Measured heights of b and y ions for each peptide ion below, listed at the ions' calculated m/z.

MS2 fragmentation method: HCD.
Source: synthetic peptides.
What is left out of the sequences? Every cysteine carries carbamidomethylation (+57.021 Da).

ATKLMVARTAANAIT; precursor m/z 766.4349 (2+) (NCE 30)
650.3637 = 100 [b13++]
614.8452 = 44 [b12++]
1118.5986 = 26 [y11]
414.2711 = 22 [b4]
1299.7202 = 21 [b13]
706.9058 = 19 [b14++]
1231.6827 = 17 [y12]
987.5582 = 17 [y10]
888.4897 = 13 [y9]
545.3116 = 9 [b5]
233.1496 = 9 [y2]
301.1870 = 8 [b3]
1114.6401 = 8 [b11]
1228.6831 = 7 [b12]
557.8237 = 6 [b11++]
644.3800 = 6 [b6]
1043.6030 = 5 [b10]
871.5182 = 5 [b8]
817.4526 = 4 [y8]
972.5659 = 4 [b9]
173.0921 = 3 [b2]
522.3051 = 3 [b10++]
680.3925 = 3 [y13++]
715.4171 = 3 [b7]
120.0655 = 2 [y1]
1359.7777 = 2 [y13]
486.7866 = 1 [b9++]
418.2296 = 1 [y4]
730.9163 = 1 [y14++]

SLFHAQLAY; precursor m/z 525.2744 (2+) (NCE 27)
182.0812 = 100 [y1]
868.4676 = 91 [b8]
797.4304 = 78 [b7]
684.3464 = 41 [b6]
253.1183 = 34 [y2]
399.2189 = 20 [b7++]
434.7374 = 13 [b8++]
849.4254 = 8 [y7]
556.2878 = 7 [b5]
342.6768 = 6 [b6++]
201.1234 = 5 [b2]
485.2507 = 4 [b4]
366.2024 = 2 [y3]
702.3569 = 1 [y6]

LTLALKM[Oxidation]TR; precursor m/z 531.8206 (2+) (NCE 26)
424.7548 = 100 [y7++]
475.2786 = 63 [y8++]
735.4182 = 58 [y6]
551.2970 = 48 [y4]
664.3810 = 46 [y5]
848.5023 = 41 [y7]
215.1390 = 30 [b2]
399.2602 = 30 [b4]
368.2127 = 21 [y6++]
423.2020 = 18 [y3]
328.2231 = 7 [b3]
512.3442 = 6 [b5]
175.1190 = 5 [y1]
276.1666 = 5 [y2]
949.5499 = 5 [y8]
332.6942 = 2 [y5++]
640.4392 = 1 [b6]

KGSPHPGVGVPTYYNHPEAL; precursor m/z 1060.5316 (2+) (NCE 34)
507.2674 = 100 [b5]
429.2344 = 92 [y4]
916.4999 = 54 [b10]
846.4181 = 32 [b16++]
760.4100 = 24 [b8]
1204.5634 = 20 [y10]
566.2933 = 18 [y5]
959.4658 = 15 [b18++]
817.4315 = 15 [b9]
680.3362 = 12 [y6]
273.1557 = 11 [b3]
777.8886 = 10 [b15++]
994.9843 = 10 [b19++]
661.3416 = 7 [b7]
604.3202 = 7 [b6]
843.3995 = 7 [y7]
203.1390 = 7 [y2]
370.2085 = 6 [b4]
132.1019 = 6 [y1]
1554.7699 = 6 [b15]
332.1816 = 6 [y3]
720.8671 = 6 [b14++]
1277.6637 = 6 [b13]
1613.7958 = 6 [y15]
807.4016 = 5 [y15++]
557.8038 = 5 [b12++]
1440.7271 = 4 [b14]
1006.4629 = 4 [y8]
1114.6003 = 4 [b12]
1360.6532 = 4 [y12]
894.9445 = 4 [b17++]
996.4841 = 3 [y19++]
924.4574 = 3 [y17++]
186.1237 = 3 [b2]

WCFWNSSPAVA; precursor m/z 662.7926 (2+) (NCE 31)
189.1234 = 100 [y2]
347.1172 = 91 [b2]
494.1856 = 87 [b3]
357.2133 = 76 [y4]
680.2650 = 29 [b4]
645.3203 = 20 [y7]
1136.4618 = 16 [b9]
968.3719 = 13 [b7]
794.3079 = 10 [b5]

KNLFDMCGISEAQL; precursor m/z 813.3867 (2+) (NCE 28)
1079.5012 = 100 [b9]
260.1605 = 63 [y2]
1366.6130 = 29 [b12]
331.1976 = 28 [y3]
966.4172 = 28 [b8]
1295.5759 = 27 [b11]
909.3958 = 24 [b7]
503.2976 = 24 [b4]
749.3651 = 24 [b6]
618.3246 = 23 [b5]
683.8101 = 23 [b12++]
1166.5333 = 23 [b10]
648.2916 = 22 [b11++]
547.2722 = 17 [y5]
356.2292 = 16 [b3]
583.7703 = 16 [b10++]
540.2543 = 14 [b9++]
747.8394 = 14 [b13++]
877.4084 = 8 [y8]
483.7122 = 6 [b8++]
460.2402 = 6 [y4]
132.1019 = 5 [y1]
717.3777 = 5 [y7]
1123.4758 = 2 [y10]
660.3563 = 1 [y6]
455.2015 = 1 [b7++]

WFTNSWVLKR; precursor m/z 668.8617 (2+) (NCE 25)
1003.5684 = 100 [y8]
502.2878 = 43 [y8++]
575.8220 = 35 [y9++]
334.1550 = 34 [b2]
902.5207 = 27 [y7]
788.4777 = 18 [y6]
701.4457 = 17 [y5]
175.1190 = 15 [y1]
1150.6367 = 14 [y9]
515.3664 = 13 [y4]
435.2027 = 11 [b3]
416.2980 = 11 [y3]
303.2139 = 8 [y2]
636.2776 = 2 [b5]
549.2456 = 2 [b4]
451.7640 = 2 [y7++]
921.4254 = 2 [b7]
1034.5094 = 1 [b8]
822.3569 = 1 [b6]
581.8058 = 1 [b9++]

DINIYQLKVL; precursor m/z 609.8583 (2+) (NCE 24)
343.1612 = 100 [b3]
763.4713 = 89 [y6]
231.1703 = 66 [y2]
456.2453 = 50 [b4]
229.1183 = 45 [b2]
860.4512 = 43 [b7]
990.5983 = 42 [y8]
359.2653 = 35 [y3]
132.1019 = 32 [y1]
1087.6146 = 25 [b9]
494.7767 = 24 [b8++]
600.4079 = 19 [y5]
472.3493 = 17 [y4]
876.5553 = 17 [y7]
988.5462 = 14 [b8]
747.3672 = 14 [b6]
495.8028 = 14 [y8++]
544.3110 = 12 [b9++]
619.3086 = 11 [b5]
552.3448 = 1 [y9++]
382.2393 = 1 [y6++]
438.7813 = 1 [y7++]

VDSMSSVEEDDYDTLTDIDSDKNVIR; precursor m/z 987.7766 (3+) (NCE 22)
1128.5111 = 100 [y19++]
1265.0774 = 55 [y22++]
1221.5614 = 43 [y21++]
1063.9899 = 38 [y18++]
1178.0453 = 34 [y20++]
999.4686 = 27 [y17++]
302.1347 = 15 [b3]
1374.1136 = 11 [y24++]
706.3076 = 11 [b7]
520.2072 = 7 [b5]
607.2392 = 7 [b6]
433.1751 = 6 [b4]
1431.6271 = 6 [y25++]
884.4416 = 5 [y15++]
941.9551 = 5 [y16++]
1330.5977 = 5 [y23++]
745.3965 = 4 [y13++]
802.9099 = 4 [y14++]
835.3502 = 4 [b8]
215.1026 = 4 [b2]
175.1190 = 4 [y1]
638.3306 = 3 [y11++]
946.4952 = 3 [y8]
1275.6539 = 2 [y11]

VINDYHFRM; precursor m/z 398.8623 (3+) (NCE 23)
491.7136 = 100 [y7++]
548.2557 = 80 [y8++]
377.1787 = 14 [y5++]
590.2867 = 9 [y4]
213.1598 = 6 [b2]
453.2278 = 6 [y3]
434.6922 = 6 [y6++]
753.3501 = 5 [y5]
868.3770 = 4 [y6]
295.6470 = 3 [y4++]
306.1594 = 2 [y2]
982.4200 = 2 [y7]
150.0583 = 2 [y1]
442.2296 = 1 [b4]
523.2643 = 1 [b8++]